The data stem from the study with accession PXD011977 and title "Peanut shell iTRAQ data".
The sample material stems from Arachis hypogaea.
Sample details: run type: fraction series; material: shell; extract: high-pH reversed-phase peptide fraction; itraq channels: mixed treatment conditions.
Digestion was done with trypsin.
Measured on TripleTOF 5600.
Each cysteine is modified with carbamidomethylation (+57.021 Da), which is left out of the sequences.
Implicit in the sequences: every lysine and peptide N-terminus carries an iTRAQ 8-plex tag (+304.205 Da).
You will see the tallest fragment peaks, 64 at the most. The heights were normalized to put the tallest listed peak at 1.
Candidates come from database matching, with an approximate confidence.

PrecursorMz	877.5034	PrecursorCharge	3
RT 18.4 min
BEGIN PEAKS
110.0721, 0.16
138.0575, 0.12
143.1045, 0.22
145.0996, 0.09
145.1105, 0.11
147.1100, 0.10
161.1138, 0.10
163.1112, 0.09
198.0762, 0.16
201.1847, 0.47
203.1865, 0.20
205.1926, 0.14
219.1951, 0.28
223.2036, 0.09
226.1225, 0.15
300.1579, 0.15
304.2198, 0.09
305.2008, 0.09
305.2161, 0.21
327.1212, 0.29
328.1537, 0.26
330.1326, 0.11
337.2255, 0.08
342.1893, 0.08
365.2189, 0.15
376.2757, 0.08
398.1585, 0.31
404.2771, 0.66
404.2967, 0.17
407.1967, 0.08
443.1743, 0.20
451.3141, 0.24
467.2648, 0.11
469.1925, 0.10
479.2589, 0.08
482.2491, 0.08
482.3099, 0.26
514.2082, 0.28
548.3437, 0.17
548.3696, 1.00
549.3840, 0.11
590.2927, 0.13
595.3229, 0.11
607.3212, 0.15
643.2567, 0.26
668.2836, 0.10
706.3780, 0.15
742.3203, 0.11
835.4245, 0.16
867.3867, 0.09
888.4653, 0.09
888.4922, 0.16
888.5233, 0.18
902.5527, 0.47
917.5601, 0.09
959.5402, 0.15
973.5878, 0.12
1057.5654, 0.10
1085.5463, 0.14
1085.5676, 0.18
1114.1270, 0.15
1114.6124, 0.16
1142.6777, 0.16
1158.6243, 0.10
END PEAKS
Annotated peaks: 110.0721 [H immonium], 365.2189 [PPAV internal], 404.2771 [b1], 451.3141 [y1], 479.2589 [VELH internal], 548.3696 [y2], 917.5601 [y5], 1114.1270 [y17++], 1142.6777 [y7]
Interpretation: VPPAVNQVELHPQLQQPK (90%)
Mods: only the fixed ones
Molecular formula: C105[13C]14H196N32[15N]2O32
Error: -10.7 ppm
Bonds covered: 5 of 17
Observed mass: 2629.488 Da
Residues the ladder does not order: P2-H11, P12-Q13, L14-Q16